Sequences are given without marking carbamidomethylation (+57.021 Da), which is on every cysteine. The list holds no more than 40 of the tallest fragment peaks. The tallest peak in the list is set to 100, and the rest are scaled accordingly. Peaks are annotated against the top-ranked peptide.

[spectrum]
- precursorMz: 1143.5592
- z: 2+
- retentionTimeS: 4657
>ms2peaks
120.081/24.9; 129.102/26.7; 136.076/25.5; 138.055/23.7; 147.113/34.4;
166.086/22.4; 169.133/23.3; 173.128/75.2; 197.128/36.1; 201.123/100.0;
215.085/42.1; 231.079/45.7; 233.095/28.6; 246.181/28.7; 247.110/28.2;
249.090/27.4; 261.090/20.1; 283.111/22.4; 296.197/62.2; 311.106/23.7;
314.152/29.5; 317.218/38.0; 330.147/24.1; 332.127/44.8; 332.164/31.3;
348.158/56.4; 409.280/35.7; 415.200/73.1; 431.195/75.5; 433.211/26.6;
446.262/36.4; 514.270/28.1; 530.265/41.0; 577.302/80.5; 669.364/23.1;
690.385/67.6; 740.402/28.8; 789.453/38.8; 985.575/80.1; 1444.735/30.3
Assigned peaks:
m/z 147.11: y1 +K
m/z 246.18: y2 +V
m/z 317.22: y3 +A
m/z 446.26: y4 +E
m/z 577.30: y5 +M
m/z 690.39: y6 +I
m/z 789.45: y7 +V
m/z 985.58: y9 +PV
m/z 1444.74: y13
m/z 201.12: b2 +SL
m/z 332.16: b3 +M
m/z 433.21: b4 +T
m/z 129.10: y1-H2O
m/z 314.15: b3-H2O
m/z 415.20: b4-H2O
m/z 514.27: b5-H2O
m/z 173.13: a2
m/z 169.13: int PV-CO
m/z 197.13: int PV
m/z 215.09: int MT-H2O
m/z 233.10: int MT
m/z 247.11: int VM[Oxidation]
m/z 261.09: int ME
m/z 283.11: int M[Oxidation]Y-CO
m/z 296.20: int PVV
m/z 311.11: int M[Oxidation]Y
m/z 330.15: int TVM[Oxidation]-H2O
m/z 332.13: int MEA
m/z 348.16: int TVM[Oxidation]
m/z 409.28: int PVVI
m/z 431.20: int MEAV
m/z 669.36: int PVVIME
m/z 136.08: imm Y
ID: SLMTVM[Oxidation]YTDNEPVVIMEAVK
ID confidence: near certain
Chemical formula: C99H164N22O33S3 | Calculated monoisotopic mass: 2285.0993 Da | Error: +2.0 ppm | Bond coverage: 12 of 19 | Measured neutral mass: 2285.104 Da | Residues the ladder does not order: S1-L2, V5-Y7, T8-E11, P12-V13

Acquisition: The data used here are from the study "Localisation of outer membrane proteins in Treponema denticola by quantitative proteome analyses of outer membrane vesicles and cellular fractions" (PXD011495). The sample comes from Treponema denticola ATCC 35405. Proteins were digested with trypsin. Measurements were performed with Q Exactive as the instrument.